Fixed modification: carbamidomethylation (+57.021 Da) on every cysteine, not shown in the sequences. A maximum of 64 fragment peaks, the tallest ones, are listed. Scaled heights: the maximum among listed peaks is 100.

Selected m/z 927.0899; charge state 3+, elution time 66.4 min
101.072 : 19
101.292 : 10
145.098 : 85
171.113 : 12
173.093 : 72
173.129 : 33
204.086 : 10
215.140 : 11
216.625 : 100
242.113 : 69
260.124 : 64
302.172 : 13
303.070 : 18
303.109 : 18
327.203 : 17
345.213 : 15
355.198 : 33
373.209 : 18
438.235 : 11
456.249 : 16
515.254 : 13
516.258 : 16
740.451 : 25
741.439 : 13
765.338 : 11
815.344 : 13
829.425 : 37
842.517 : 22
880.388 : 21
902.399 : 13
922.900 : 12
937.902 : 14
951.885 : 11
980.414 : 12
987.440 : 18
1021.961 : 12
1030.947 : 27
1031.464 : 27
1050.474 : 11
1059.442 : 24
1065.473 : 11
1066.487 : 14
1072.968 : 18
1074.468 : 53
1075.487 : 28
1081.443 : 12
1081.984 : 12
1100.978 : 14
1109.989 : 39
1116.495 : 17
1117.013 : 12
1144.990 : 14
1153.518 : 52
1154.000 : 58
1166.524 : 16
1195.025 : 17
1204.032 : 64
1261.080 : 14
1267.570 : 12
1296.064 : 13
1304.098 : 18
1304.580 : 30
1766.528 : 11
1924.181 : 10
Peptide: TASLTSASSVDGSRPQACTHSESSEGLG (0.99)
Modifications: only the fixed ones; Chemical formula: C109H179N35O48S; Error: +4.2 ppm; Matched intensity: 55%; Neutral mass: 2778.248 Da
Peak labels: imm. Q at 101.072, a2 at 145.098, y2-H2O at 171.113, b2 at 173.093, int(LT) at 215.140, b3-H2O at 242.113, b3 at 260.124, int(SLT) at 302.172, a4 at 345.213, b4-H2O at 355.198, b4 at 373.209, b5-H2O at 456.249, y8 at 765.338, y17^2 at 880.388, y9 at 902.399, y18^2 at 937.902, y19^2 at 987.440, y20-H2O^2 at 1021.961, y20^2 at 1030.947, y21-H2O^2 at 1065.473, y21^2 at 1074.468, y22-H2O^2 at 1100.978, y22^2 at 1109.989, y23-NH3^2 at 1144.990, y23^2 at 1153.518, y24-H2O^2 at 1195.025, y24^2 at 1204.032, b25^2 at 1267.570, b26^2 at 1296.064, y26^2 at 1304.098

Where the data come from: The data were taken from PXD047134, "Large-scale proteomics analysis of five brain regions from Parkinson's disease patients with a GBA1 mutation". Organism: Homo sapiens. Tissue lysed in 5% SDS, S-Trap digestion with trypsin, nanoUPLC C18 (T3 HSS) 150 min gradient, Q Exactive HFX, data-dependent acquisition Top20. Proteins were cut into peptides with trypsin. Dissociation method: HCD.